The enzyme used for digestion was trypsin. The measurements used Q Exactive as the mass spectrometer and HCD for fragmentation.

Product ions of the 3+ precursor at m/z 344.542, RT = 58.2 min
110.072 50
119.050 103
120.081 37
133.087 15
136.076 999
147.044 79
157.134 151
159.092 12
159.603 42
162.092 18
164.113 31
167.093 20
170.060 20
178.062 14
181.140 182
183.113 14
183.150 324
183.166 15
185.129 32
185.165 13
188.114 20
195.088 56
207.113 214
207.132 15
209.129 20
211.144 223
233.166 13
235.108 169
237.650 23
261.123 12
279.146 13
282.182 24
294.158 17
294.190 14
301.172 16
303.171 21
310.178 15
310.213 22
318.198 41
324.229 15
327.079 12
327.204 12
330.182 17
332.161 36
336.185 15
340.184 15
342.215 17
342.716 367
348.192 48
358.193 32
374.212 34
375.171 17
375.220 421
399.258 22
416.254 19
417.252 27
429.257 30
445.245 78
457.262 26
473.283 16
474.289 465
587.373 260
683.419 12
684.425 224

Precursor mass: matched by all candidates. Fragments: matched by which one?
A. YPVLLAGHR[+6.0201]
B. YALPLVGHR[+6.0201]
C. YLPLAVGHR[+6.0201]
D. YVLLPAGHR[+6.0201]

YALPLVGHR[+6.0201], labeled B. Number of matched b and y ions: 7 for A, 15 for B, 8 for C and 5 for D.

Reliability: high, 99%
Peak annotations: [(181.140, "y1"), (318.198, "y2"), (159.603, "y2(2+)"), (375.220, "y3"), (188.114, "y3(2+)"), (474.289, "y4"), (237.650, "y4(2+)"), (587.373, "y5"), (294.190, "y5(2+)"), (684.425, "y6"), (342.716, "y6(2+)"), (399.258, "y7(2+)"), (235.108, "b2"), (348.192, "b3"), (445.245, "b4"), (164.113, "y1-17"), (301.172, "y2-17"), (358.193, "y3-17"), (457.262, "y4-17"), (330.182, "b3-18"), (207.113, "a2"), (417.252, "a4"), (157.134, "int AL-28"), (167.093, "int GH-28"), (183.150, "int LP-28"), (185.129, "int AL"), (195.088, "int GH"), (211.144, "int LP"), (282.182, "int ALP"), (294.158, "int VGH"), (310.213, "int PLV"), (324.229, "int LPL"), (110.072, "H immonium"), (136.076, "Y immonium")]